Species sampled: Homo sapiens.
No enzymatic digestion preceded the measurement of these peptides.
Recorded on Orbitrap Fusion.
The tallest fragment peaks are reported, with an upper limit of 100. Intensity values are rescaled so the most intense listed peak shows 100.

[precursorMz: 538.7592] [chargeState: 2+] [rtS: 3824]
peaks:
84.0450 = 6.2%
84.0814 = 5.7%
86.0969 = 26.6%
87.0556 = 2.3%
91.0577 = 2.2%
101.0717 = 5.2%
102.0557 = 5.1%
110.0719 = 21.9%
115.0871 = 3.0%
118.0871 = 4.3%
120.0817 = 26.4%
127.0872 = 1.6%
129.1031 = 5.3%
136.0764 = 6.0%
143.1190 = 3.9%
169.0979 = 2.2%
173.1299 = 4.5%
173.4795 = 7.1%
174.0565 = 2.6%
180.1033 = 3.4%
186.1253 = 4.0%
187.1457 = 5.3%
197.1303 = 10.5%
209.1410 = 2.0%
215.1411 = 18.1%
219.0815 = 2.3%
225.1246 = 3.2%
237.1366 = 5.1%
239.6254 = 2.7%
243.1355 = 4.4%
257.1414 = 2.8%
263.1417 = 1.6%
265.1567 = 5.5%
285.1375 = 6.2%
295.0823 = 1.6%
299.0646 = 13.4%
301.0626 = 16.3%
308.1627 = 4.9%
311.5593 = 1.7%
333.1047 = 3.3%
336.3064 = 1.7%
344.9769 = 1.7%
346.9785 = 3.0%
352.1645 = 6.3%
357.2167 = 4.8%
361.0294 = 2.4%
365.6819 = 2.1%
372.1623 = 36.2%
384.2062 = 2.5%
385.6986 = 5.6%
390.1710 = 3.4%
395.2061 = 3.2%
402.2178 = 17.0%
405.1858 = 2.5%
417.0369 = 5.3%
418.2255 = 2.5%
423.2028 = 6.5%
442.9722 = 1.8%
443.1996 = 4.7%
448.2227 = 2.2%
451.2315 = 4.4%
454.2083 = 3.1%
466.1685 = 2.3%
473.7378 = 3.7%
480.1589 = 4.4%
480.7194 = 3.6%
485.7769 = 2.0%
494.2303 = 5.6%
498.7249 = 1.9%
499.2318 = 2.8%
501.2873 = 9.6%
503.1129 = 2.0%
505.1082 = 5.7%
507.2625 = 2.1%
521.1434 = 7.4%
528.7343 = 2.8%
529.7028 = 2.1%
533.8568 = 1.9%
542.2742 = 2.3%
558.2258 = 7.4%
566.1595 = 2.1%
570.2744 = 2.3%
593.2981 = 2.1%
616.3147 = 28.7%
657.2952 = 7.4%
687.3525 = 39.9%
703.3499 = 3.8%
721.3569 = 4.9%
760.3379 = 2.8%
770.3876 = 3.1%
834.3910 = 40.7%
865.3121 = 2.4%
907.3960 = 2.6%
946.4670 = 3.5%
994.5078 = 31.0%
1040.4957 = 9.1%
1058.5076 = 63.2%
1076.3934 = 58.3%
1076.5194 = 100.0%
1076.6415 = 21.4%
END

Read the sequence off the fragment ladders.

Precursor m/z 538.7592 at 2+ works out to 1075.504 Da neutral mass.

The y series is read from the C-terminus and starts from water plus a proton (19.018):
y1 118.0871: +99.0693 = V
y2 265.1567: +147.0696 = F
y3 402.2178: +137.0611 = H
y4 501.2873: +99.0695 = V
y5 616.3147: +115.0274 = D
y6 687.3525: +71.0378 = A
y7 834.3910: +147.0385 = M(+15.99)
MH+ exceeds the last y ion by 242.12, corresponding to a gap (could be E + L/I, or K + N, or N + Q, in either order)

For the b series, read from the N-terminus and start from a proton (1.007):
b2 243.1355: +242.1282 = a gap (could be E + L/I, or K + N, in either order)
b3 390.1710: +147.0355 = M(+15.99)

What the steps support is <gap 242.1282>M[+15.9949]ADVHFV; they leave the rest open.

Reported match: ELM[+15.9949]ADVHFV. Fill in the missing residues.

242.1282 = EL (calculated 242.127)
The whole peptide comes to 1075.501 Da, against 1075.504 measured.

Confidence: 0.99
Fragment annotation: p+ 1076.5194; y7+ 834.3910; y6+ 687.3525; b3-H2O+ 372.1623; y5+ 616.3147; immonium L/I 86.0969; immonium F 120.0817; immonium H 110.0719; a2+ 215.1411; y3+ 402.2178; y4+ 501.2873; b6-H2O+ 657.2952; b5-H2O+ 558.2258; int(ADVH) 423.2028; int(DVH) 352.1645; immonium E-H2O 84.0450; y2+ 265.1567; a1+ 102.0557; b4-H2O+ 443.1996; b2+ 243.1355; y1+ 118.0871; b3+ 390.1710; b2-H2O+ 225.1246; y7-CH4SO+ 770.3876; int(DVHF) 499.2318; y3-H2O+ 384.2062